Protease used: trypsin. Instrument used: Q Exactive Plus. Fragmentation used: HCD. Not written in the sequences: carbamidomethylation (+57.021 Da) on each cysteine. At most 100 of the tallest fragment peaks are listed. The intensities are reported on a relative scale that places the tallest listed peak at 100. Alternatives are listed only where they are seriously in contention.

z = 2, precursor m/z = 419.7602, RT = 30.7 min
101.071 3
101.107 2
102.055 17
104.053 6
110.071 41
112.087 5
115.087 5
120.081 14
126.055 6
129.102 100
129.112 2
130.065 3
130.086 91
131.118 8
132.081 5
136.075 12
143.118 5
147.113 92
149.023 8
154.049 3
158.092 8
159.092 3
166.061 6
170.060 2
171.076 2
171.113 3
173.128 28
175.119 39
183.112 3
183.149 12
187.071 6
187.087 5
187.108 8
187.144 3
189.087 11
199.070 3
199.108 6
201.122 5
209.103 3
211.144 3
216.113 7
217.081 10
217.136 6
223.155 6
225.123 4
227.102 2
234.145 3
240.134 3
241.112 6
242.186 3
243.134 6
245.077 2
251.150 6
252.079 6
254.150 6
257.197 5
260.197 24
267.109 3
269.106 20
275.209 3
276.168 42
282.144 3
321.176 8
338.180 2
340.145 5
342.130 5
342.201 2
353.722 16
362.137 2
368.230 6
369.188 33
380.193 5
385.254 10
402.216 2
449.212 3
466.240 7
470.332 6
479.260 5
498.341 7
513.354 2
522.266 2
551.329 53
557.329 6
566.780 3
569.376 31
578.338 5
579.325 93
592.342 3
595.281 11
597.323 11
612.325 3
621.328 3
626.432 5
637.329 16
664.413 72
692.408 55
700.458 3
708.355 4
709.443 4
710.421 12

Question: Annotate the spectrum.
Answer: 129.102 = y1-H2O, 579.325 = b5, 147.113 = y1, 130.086 = y1-NH3, 664.413 = a6, 692.408 = b6, 551.329 = a5, 369.188 = b3, 260.197 = y2, 466.240 = b4, 470.332 = y4, 112.087 = immonium R-NH3, 626.432 = y5, 101.071 = immonium Q, 449.212 = b4-NH3, 242.186 = y2-H2O, 101.107 = immonium K, 129.112 = immonium R

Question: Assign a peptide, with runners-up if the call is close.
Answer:
1) (pyro)-QTRPILK, high